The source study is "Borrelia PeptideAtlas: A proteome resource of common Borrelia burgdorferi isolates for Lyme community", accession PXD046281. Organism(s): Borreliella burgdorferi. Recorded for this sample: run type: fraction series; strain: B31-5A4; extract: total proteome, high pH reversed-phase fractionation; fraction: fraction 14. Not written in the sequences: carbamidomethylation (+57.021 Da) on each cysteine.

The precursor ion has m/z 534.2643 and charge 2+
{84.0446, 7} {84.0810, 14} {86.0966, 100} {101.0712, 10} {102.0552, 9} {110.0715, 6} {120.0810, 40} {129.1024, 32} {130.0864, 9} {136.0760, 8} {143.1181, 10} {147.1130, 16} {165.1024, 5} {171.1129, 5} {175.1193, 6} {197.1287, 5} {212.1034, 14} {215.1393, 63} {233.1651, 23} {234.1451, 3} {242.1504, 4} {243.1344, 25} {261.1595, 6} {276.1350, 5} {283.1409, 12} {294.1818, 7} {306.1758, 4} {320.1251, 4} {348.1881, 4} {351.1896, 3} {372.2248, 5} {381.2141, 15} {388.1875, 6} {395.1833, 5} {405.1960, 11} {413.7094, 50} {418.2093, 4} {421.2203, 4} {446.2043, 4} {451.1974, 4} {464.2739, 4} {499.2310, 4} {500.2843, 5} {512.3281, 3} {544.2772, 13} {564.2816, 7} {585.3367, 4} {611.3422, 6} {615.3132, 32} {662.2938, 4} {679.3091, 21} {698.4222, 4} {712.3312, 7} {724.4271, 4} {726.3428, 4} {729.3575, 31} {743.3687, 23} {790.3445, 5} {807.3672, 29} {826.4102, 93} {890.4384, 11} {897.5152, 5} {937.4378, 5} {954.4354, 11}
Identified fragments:
* 84.0446 = imm(E-H2O)
* 86.0966 = imm(L/I)
* 101.0712 = imm(Q)
* 102.0552 = imm(E)
* 120.0810 = imm(F)
* 175.1193 = y1+
* 233.1651 = a2+
* 261.1595 = b2+
* 395.1833 = y6-H2O++
* 451.1974 = y3+
* 500.2843 = y4-CH4SO+
* 564.2816 = y4+
* 615.3132 = y5-CH4SO+
* 679.3091 = y5+
* 743.3687 = y6-CH4SO+
* 790.3445 = y6-NH3+
* 807.3672 = y6+
* 890.4384 = y7-CH4SO+
* 954.4354 = y7+
First choice: IFQDLM[Oxidation]ER - confident, 99%
Modified residues: oxidation on M6 | Theoretical neutral mass: 1066.5117 Da | Error: +2.2 ppm | Explained intensity: 39% | Cleavages seen: 6 of 7